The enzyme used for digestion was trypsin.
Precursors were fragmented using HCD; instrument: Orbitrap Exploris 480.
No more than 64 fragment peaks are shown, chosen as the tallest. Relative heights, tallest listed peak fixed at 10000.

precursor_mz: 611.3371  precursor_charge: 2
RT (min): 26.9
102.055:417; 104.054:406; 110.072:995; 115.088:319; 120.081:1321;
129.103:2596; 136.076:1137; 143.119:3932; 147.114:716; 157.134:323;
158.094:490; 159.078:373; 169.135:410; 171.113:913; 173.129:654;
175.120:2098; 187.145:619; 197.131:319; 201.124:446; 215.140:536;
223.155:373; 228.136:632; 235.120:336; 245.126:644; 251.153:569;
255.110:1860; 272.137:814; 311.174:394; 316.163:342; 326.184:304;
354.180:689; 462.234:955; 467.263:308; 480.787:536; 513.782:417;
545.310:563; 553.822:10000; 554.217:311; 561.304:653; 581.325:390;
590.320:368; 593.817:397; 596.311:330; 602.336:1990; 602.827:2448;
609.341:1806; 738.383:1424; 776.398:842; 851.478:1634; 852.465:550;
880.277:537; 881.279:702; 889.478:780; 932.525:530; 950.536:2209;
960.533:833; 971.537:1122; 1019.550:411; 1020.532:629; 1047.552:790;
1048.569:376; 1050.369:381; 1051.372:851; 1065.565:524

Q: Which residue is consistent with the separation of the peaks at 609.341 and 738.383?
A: The observed gap, 129.042, agrees with the residue mass of glutamate (E), 129.043.

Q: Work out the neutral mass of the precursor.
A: The m/z less the proton mass (1.00728), all multiplied by 2, is 1220.660 Da.

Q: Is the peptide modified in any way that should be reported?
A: No modifications to list.

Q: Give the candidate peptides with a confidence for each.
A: DRVLEYLASR - very high, 99%

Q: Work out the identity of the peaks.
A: immonium E 102.055 | immonium Y 136.076 | y1-NH3 158.094 | AS internal 159.078 | y1 175.120 | y2-NH3 245.126 | b2-NH3 255.110 | b2 272.137 | y3-NH3 316.163 | b3-NH3 354.180 | b4-NH3 467.263 | y9-NH3++ 545.310 | y9++ 553.822 | b5-NH3 596.311 | precursor-H2O++ 602.336 | precursor-NH3++ 602.827 | y5 609.341 | y6 738.383 | b6 776.398 | b7 889.478 | y8-H2O 932.525 | y8 950.536 | b9 1047.552

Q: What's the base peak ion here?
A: That peak, m/z 553.822, is y9++: the last 9 residues (RVLEYLASR), charge 2+.